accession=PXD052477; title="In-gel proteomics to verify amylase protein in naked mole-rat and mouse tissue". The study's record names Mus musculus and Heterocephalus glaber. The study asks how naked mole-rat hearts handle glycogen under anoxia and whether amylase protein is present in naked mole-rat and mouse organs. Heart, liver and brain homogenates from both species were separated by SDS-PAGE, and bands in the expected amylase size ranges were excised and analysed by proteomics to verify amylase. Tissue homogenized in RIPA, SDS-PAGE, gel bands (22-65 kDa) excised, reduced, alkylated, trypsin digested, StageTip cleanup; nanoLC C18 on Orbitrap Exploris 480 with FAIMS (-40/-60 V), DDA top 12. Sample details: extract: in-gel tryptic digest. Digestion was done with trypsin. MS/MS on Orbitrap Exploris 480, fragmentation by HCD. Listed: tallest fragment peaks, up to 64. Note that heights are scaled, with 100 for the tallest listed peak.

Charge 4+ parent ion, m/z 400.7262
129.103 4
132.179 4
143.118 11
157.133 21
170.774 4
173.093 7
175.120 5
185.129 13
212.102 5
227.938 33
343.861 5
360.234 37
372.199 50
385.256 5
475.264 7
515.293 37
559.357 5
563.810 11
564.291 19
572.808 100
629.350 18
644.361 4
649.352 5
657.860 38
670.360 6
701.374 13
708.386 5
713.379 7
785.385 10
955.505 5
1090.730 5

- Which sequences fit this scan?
  LATGLDGVRIEN(deam)KGR (confidence 98%)

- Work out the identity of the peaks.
  y1 175.12
y3 360.23
y4 475.26
y9^2 515.29
y9^3 343.86
y10^2 572.81
y11^2 629.35
y12^2 657.86
y13^2 708.39
b2 185.13
b14^2 713.38
y10-H2O^2 563.81
y10-NH3^2 564.29
y12-NH3^2 649.35
a2 157.13
int AT 173.09

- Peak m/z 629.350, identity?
  Peak m/z 629.350 -> y11^2: the last 11 residues (LDGVRIENKGR), charge 2+.

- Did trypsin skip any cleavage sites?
  The chain stayed uncut after R9 and K13, which makes 2.

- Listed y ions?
  y1, y3, y4, y9, y10, y11, y12 and y13.